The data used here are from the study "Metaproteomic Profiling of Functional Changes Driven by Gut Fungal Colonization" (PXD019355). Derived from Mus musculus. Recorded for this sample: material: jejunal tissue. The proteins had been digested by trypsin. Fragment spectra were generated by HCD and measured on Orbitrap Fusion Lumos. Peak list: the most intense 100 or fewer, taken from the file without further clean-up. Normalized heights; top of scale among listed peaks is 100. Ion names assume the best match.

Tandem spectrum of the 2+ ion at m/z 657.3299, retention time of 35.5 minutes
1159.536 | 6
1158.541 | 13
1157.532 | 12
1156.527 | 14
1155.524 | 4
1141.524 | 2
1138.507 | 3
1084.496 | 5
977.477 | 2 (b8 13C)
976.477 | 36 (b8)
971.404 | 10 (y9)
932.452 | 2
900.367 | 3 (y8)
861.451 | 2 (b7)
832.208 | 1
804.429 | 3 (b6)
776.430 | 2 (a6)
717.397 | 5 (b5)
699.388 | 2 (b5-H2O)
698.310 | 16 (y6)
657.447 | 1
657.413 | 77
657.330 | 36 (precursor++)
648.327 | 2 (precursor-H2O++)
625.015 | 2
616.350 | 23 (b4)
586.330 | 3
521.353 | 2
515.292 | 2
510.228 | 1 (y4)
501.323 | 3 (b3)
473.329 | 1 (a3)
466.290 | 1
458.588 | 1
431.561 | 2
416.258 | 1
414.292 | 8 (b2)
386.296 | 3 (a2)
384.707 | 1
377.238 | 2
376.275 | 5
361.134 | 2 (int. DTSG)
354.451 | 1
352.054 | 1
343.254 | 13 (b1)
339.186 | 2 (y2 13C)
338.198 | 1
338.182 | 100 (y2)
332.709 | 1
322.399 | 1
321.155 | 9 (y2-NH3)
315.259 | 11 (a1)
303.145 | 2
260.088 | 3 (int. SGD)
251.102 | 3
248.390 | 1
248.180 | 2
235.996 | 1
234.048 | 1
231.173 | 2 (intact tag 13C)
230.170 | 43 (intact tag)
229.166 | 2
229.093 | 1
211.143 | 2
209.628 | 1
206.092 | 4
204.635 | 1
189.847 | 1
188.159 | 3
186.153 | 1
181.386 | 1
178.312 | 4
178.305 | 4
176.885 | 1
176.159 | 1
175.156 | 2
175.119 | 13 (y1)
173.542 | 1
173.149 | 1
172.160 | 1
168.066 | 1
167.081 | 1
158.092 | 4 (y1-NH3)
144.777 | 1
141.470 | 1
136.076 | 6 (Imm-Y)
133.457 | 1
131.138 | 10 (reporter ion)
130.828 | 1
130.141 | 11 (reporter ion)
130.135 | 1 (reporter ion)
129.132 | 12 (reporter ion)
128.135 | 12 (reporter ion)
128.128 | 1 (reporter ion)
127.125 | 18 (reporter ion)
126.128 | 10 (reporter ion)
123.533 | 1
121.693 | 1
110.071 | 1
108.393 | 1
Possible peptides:
1. [+229.1629]-IASDTSGDYR - 0.99
PTMs: a TMT 6/10/11-plex tag on the N-terminus
Molecular formula: C52[13C]4H89N14[15N]O21
Mass error: -0.7 ppm
Intensity explained: 67%
Cleavages seen: 9 of 9
Source protein: Annexin A7 (Anxa7, Q07076)
Position in protein: 445-454
Taxon: Mus musculus
Observed mass: 1312.645 Da